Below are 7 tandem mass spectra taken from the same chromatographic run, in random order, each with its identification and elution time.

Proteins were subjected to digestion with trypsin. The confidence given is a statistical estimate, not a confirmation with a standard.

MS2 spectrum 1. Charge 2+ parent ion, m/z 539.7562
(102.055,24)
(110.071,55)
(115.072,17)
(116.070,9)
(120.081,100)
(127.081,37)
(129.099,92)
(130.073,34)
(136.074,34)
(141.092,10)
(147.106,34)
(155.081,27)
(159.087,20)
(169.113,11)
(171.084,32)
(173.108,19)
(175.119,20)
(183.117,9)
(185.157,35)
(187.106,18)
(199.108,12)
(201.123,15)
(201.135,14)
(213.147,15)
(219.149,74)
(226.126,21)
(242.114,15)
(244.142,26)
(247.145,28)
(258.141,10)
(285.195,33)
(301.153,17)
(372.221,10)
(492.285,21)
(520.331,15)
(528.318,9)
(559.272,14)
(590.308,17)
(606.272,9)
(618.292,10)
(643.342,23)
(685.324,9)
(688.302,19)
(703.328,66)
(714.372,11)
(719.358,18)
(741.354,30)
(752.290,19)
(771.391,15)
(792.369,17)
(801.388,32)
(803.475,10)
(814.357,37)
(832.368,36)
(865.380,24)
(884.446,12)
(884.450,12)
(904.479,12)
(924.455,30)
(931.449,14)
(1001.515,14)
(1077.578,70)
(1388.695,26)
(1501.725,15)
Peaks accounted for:
mz,ion
120.081,imm(F)
219.149,a2
703.328,y6
814.357,y7-H2O
832.368,y7
247.145,b2
102.055,imm(E)
685.324,y6-H2O
606.272,y5
Top hit: FVEPNTEDK
Confidence: very strong
Recorded at 6.4 min

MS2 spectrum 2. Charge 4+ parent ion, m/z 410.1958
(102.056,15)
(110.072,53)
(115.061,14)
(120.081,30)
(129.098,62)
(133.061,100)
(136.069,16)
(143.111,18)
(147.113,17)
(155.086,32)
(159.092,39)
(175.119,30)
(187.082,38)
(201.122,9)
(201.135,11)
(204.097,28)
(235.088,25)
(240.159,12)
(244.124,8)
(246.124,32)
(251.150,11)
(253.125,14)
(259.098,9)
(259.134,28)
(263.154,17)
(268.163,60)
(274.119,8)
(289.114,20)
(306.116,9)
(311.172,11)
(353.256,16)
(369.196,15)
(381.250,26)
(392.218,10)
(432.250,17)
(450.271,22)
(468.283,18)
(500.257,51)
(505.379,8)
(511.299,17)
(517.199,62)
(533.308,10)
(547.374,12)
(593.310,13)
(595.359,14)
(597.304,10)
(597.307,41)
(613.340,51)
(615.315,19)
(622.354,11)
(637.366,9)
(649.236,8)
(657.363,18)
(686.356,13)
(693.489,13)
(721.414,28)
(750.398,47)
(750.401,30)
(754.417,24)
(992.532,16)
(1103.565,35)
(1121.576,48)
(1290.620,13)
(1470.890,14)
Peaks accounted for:
mz,ion
517.199,b5
110.072,imm(H)
500.257,y4
613.340,y5
1121.576,y9
159.092,imm(W)
1103.565,y9-H2O
175.119,y1
750.401,y6
432.250,y7(2+)
992.532,y8
102.056,imm(E)
1290.620,y10-NH3
Top hit: DGASWEEIHLSTHR
Confidence: very strong
Recorded at 22.3 min

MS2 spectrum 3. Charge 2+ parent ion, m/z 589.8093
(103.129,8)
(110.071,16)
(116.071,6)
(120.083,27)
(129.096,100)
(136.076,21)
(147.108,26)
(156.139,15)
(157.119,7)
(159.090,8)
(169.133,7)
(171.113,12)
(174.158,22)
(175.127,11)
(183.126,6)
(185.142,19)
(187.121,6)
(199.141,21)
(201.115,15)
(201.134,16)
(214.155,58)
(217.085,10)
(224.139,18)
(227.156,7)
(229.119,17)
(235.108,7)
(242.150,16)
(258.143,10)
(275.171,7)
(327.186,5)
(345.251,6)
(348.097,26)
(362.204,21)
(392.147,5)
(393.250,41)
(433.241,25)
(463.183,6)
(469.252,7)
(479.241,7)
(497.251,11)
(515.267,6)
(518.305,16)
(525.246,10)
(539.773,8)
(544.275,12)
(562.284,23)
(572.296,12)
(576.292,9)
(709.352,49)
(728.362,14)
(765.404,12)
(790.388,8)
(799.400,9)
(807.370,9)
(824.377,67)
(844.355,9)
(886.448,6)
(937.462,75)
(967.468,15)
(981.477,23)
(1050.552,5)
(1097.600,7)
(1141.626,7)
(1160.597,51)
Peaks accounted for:
mz,ion
937.462,y8
824.377,y7
214.155,a2
709.352,y6
120.083,imm(F)
433.241,y4
562.284,y5
362.204,y3
224.139,b2-H2O
242.150,b2
728.362,b6-H2O
544.275,y5-H2O
258.143,y2-NH3
799.400,b7-H2O
275.171,y2
463.183,DFEA internal
392.147,DFE internal
1050.552,y9
Top hit: QILDFEASQK
Confidence: strong
Recorded at 29.2 min

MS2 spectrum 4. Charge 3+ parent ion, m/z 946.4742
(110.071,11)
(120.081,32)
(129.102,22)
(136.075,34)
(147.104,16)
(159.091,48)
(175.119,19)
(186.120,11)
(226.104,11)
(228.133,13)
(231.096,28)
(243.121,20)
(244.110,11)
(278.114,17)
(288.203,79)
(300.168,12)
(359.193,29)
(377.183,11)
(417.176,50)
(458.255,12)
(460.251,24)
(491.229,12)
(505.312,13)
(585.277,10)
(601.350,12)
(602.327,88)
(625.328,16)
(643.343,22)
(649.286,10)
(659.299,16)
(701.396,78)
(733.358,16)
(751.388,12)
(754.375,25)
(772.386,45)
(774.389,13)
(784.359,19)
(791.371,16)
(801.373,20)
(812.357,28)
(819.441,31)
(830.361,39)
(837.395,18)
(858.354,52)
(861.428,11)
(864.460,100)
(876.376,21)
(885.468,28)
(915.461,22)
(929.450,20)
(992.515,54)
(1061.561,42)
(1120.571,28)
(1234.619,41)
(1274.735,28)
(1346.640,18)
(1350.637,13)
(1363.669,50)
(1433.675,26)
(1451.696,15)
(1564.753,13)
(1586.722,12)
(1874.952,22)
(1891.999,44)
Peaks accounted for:
mz,ion
864.460,y8
602.327,y6
288.203,y2
701.396,y7
992.515,y9
1363.669,y12
417.176,b3
159.091,imm(W)
772.386,b6
1234.619,y11
136.075,imm(Y)
1120.571,y10
231.096,b2
885.468,b7
754.375,b6-H2O
460.251,y4
643.343,b5
175.119,y1
1346.640,y12-NH3
278.114,NY internal
625.328,b5-H2O
300.168,WL internal
861.428,y15-H2O(2+)
377.183,VNY internal
Top hit: TEWLLEIVNYNVENQQYVAAGDLR
Confidence: very strong
Recorded at 82.1 min

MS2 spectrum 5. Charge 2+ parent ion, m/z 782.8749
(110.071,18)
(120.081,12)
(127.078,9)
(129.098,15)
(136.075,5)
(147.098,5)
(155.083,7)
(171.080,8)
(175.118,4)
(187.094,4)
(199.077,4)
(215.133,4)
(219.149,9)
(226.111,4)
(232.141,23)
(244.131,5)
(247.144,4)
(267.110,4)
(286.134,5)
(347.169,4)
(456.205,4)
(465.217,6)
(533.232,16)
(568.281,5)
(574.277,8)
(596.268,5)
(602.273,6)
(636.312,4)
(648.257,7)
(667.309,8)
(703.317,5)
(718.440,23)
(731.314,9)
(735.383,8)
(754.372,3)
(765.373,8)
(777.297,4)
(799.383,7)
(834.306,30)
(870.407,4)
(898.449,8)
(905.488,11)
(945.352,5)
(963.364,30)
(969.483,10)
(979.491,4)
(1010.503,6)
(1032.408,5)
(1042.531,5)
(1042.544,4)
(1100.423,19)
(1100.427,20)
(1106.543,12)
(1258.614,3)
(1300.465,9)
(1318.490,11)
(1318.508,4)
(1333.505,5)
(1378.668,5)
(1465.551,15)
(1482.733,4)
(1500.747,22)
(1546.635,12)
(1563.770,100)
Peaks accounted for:
mz,ion
232.141,y2
110.071,imm(H)
1106.543,y10
905.488,y9-CH4SO
969.483,y9
667.309,b6
735.383,y7-CH4SO
898.449,y8
799.383,y7
465.217,b8(2+)
596.268,b5
136.075,imm(Y)
175.118,y1
1042.544,y10-CH4SO
636.312,y6
1258.614,y12-CH4SO
Top hit: LESEHAVYM[Oxidation]VASGR
Confidence: very strong
Recorded at 8.7 min

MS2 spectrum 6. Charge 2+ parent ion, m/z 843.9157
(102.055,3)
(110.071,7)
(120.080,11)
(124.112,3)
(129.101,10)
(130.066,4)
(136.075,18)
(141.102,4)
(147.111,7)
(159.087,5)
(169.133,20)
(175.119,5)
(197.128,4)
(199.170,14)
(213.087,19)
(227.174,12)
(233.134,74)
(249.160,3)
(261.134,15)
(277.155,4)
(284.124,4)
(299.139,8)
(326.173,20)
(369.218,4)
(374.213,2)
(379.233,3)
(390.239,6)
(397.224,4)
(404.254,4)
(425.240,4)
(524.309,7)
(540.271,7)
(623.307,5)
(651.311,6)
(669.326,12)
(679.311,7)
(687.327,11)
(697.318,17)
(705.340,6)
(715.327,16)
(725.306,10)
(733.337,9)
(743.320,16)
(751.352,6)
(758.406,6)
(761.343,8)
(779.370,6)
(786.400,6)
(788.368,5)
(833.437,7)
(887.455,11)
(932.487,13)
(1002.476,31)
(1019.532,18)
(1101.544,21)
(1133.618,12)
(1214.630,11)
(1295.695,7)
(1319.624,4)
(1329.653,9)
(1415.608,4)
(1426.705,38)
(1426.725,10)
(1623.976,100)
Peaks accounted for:
mz,ion
233.134,a2
1426.705,y12
1002.476,y8
1101.544,y9
326.173,LPD internal
136.075,imm(Y)
1214.630,y10
887.455,y7
120.080,imm(F)
129.101,y1-H2O
1329.653,y11
524.309,y4
147.111,y1
705.340,y12-NH3(2+)
786.400,y6
425.240,PDLV internal
197.128,b2-CH4SO
Top hit: M[Oxidation]LPDLVDTFDTYIK
Confidence: very strong
Recorded at 73.4 min

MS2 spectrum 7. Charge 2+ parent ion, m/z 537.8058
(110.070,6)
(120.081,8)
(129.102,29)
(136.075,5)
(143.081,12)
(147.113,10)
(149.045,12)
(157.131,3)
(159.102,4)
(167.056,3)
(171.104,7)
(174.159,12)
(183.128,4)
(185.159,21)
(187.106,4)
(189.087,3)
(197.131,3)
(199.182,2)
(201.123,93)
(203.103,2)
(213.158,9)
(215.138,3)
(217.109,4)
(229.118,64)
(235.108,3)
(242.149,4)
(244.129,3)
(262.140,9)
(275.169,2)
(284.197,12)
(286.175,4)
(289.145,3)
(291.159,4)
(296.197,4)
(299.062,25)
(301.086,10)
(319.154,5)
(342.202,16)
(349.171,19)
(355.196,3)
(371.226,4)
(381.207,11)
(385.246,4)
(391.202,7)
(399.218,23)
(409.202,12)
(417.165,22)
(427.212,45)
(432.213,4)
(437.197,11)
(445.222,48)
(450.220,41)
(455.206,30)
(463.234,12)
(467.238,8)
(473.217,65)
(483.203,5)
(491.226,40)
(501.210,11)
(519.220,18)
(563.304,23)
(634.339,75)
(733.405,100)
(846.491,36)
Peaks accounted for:
mz,ion
733.405,y7
201.123,a2
634.339,y6
229.118,b2
450.220,y4
846.491,y8
129.102,y1-H2O
563.304,y5
349.171,y3
342.202,b3
284.197,IVA internal
147.113,y1
262.140,y2
213.158,IV internal
432.213,y4-H2O
286.175,AIT internal
385.246,VAIT internal
189.087,TS internal
215.138,IT internal
244.129,y2-H2O
Top hit: DLIVAITSDK
Confidence: very strong
Recorded at 41.2 min